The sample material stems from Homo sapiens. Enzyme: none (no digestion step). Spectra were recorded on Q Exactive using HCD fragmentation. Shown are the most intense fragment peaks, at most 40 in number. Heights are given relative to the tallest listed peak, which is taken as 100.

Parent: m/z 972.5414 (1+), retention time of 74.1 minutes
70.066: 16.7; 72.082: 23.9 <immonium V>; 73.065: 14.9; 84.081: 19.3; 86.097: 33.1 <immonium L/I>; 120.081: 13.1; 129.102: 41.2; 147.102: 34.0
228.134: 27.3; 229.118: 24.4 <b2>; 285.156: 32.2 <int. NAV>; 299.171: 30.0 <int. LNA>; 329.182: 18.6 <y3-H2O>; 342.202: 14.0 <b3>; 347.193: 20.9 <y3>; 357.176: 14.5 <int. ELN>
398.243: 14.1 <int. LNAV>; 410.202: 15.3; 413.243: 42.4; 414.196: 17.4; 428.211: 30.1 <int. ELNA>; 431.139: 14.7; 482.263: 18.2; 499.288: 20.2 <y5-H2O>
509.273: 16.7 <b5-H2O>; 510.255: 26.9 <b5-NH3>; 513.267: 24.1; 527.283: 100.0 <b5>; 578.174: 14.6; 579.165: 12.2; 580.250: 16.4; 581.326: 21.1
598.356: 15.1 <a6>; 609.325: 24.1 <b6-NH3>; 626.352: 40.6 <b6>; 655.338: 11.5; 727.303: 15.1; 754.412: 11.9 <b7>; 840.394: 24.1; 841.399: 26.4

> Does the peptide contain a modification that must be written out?
No, there is none to report.

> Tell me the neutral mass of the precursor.
It is 971.534 Da, since (m/z − 1.00728) × 1 gives that value.

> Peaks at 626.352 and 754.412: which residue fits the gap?
The spacing comes out at 128.060. That corresponds to glutamine (Q), residue mass 128.059.

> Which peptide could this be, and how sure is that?
VELNAVQSL, very likely or NEIIGVQSL, long shot
Different peptides fit this precursor.